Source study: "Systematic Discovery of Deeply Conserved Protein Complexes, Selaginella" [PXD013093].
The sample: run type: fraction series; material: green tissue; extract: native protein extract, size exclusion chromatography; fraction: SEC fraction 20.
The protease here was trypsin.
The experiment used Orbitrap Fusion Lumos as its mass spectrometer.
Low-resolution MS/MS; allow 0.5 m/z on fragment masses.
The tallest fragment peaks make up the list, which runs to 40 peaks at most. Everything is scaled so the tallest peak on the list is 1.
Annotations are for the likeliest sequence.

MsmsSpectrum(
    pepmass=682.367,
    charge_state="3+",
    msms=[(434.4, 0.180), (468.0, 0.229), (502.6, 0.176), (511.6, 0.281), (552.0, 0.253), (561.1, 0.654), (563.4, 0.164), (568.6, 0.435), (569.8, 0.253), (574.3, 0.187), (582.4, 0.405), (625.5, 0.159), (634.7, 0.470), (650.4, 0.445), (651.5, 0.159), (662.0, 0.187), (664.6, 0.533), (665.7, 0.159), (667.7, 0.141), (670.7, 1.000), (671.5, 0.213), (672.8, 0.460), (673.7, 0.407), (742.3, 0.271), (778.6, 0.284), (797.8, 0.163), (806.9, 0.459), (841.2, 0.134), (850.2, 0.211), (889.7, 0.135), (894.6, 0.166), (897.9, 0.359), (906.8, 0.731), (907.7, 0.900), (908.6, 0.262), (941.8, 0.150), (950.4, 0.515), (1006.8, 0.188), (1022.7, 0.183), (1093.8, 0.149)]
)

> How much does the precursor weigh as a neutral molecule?
M = (m/z − 1.00728) × 3 = 2044.079 Da.

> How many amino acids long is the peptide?
It contains 20 residues.

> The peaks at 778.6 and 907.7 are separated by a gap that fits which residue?
The interval measures 129.1 and matches glutamate (E), residue mass 129.0.

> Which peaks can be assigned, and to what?
434.4	y4
563.4	y5 +E
650.4	y6 +S
778.6	y7 +Q
907.7	y8 +E
1006.8	y9 +V
1093.8	y10 +S
634.7	b13 2+
742.3	b15 2+ +QS
806.9	b16 2+ +E
850.2	b17 2+ +S
906.8	b18 2+ +L
950.4	b19 2+ +S
468.0	b10-H2O 2+
511.6	b11-H2O 2+
561.1	b12-H2O 2+
797.8	b16-H2O 2+
841.2	b17-H2O 2+
897.9	b18-H2O 2+
651.5	y6 M+1
908.6	y8 M+1

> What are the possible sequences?
AGRPVLVGTTSVEQSESLSK
Confidence: firm
Other contenders: none in contention

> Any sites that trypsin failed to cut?
None present.

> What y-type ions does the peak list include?
y4, y5, y6, y7, y8, y9 and y10.